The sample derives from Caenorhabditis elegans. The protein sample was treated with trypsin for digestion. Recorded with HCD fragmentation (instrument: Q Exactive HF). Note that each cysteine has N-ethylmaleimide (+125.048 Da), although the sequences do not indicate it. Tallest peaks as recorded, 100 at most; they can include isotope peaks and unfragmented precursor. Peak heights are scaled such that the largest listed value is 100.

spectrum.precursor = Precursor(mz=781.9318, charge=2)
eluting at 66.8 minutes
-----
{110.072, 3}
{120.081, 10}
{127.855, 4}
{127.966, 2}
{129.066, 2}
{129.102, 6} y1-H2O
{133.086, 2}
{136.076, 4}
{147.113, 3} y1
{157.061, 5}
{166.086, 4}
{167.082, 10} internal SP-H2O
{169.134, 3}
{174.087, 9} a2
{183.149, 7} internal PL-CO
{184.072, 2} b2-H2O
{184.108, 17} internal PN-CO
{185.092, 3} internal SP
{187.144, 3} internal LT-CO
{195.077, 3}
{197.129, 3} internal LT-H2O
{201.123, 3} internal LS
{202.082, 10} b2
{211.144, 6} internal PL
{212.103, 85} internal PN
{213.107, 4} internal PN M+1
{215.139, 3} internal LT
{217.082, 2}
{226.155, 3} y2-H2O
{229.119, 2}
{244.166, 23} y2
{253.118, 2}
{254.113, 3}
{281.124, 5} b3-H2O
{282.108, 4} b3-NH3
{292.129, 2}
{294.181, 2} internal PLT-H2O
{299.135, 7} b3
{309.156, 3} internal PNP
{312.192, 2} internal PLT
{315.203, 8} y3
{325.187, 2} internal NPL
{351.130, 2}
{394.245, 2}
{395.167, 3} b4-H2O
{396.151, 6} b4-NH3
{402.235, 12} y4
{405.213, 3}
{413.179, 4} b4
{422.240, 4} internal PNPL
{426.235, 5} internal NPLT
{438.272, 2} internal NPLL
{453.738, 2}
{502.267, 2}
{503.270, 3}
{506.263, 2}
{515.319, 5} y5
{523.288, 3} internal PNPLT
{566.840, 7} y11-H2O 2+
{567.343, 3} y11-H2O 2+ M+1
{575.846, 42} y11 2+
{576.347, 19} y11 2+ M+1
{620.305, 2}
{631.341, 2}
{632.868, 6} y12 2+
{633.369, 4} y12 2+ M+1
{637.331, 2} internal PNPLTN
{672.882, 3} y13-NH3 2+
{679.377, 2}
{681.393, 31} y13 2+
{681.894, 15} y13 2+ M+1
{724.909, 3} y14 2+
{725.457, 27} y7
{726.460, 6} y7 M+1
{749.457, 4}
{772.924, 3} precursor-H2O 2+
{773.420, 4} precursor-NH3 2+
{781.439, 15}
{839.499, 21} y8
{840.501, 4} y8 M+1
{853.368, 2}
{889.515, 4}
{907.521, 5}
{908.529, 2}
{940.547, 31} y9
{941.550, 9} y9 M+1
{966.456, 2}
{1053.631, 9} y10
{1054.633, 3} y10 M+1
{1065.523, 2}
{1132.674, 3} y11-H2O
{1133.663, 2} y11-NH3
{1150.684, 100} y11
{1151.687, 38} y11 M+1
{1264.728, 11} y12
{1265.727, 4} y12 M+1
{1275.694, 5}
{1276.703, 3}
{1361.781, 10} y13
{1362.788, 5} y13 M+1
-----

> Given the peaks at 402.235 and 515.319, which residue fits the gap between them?
The gap comes to 113.084. The residue that fits is leucine or isoleucine (L/I), residue mass 113.084.

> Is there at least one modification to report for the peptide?
Negative.

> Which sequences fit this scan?
NSPNPLTNPLLSAPK [firm]